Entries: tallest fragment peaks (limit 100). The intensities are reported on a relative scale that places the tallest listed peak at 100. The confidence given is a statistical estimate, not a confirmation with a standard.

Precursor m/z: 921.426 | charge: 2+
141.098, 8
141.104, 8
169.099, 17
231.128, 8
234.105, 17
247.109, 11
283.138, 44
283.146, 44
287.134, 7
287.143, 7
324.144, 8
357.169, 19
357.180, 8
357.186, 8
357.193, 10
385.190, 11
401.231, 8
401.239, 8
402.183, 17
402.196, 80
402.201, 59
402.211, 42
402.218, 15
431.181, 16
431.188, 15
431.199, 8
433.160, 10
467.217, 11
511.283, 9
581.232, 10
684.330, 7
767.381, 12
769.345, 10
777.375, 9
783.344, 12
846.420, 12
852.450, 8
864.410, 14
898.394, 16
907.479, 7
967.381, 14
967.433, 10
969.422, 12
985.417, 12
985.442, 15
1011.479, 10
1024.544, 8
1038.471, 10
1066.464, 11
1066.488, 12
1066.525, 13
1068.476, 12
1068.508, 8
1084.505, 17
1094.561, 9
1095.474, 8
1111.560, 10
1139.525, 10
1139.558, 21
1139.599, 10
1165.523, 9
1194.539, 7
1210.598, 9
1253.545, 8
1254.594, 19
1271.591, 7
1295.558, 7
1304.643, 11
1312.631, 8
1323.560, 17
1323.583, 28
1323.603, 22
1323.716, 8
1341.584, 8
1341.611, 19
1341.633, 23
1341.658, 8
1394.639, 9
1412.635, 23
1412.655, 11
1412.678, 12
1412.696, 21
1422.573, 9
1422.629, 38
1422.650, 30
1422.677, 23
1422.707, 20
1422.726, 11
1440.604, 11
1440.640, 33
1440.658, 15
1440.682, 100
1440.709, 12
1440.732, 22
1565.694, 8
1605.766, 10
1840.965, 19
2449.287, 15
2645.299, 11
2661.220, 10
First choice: DLQPWHSFGADSVPANT
Probability: 0.99
Modifications: none
Elemental formula: C82H116N22O27
Calculated mass: 1840.8380 Da
Explained intensity: 19%
Cleavages seen: 11 of 16
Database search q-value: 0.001
Fragment assignments: y2+ = 234.105, y3-H2O+ = 287.134, b3+ = 357.180, y4+ = 402.196, b14++ = 769.345, b6+ = 777.375, b7-H2O+ = 846.420, b7+ = 864.410, b8+ = 1011.479, b9+ = 1068.476, b10+ = 1139.525, b11+ = 1254.594, b12-H2O+ = 1323.583, b12+ = 1341.584, a13+ = 1412.655, b13-H2O+ = 1422.650, b13+ = 1440.658

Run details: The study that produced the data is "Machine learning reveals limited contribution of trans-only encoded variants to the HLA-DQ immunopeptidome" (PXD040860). Species of origin: Homo sapiens. Peptides analyzed as is, no protease digest. What were the spectra measured on? TripleTOF 5600.